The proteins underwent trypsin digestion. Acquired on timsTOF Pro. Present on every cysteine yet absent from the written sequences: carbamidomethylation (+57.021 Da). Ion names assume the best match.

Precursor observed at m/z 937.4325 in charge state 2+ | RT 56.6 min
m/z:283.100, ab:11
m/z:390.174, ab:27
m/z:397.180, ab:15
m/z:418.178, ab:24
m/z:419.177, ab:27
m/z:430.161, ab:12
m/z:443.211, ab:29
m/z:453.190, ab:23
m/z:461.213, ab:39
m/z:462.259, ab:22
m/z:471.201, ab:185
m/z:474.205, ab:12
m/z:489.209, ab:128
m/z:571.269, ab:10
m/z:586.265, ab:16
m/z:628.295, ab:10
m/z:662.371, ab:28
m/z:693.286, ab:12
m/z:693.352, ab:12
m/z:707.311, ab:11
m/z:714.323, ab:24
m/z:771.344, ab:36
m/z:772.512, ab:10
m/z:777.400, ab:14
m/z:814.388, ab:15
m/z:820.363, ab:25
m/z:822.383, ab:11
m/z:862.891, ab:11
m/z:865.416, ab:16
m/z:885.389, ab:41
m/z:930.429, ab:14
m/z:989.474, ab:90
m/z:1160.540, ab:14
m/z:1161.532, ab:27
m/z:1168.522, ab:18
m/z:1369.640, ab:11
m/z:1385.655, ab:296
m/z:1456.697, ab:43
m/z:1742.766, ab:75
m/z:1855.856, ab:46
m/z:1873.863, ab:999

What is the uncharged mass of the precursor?
In daltons, 1872.850, from (m/z − 1.00728) × 2.

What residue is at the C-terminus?
L/I, leucine or isoleucine.

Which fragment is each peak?
462.259 is y4+, 662.371 is y6+, 777.400 is y7+, 989.474 is y9+, 1160.540 is y11+, 1385.655 is y13+, 1456.697 is y14+, 865.416 is y16++, 418.178 is b4+, 489.209 is b5+, 586.265 is b6+, 714.323 is b7+, 771.344 is b8+, 885.389 is b9+, 1742.766 is b17+, 471.201 is b5-H2O+, 862.891 is b17-H2O++, 461.213 is a5+, 1873.863 is prec+

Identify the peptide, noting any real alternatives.
SGSWAPQGNPDDSIDKSL 99%

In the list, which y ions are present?
y4, y6, y7, y9, y11, y13, y14 and y16.

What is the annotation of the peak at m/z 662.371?
m/z 662.371 is labelled y6+, which refers to the last 6 residues (SIDKSL), charge 1+.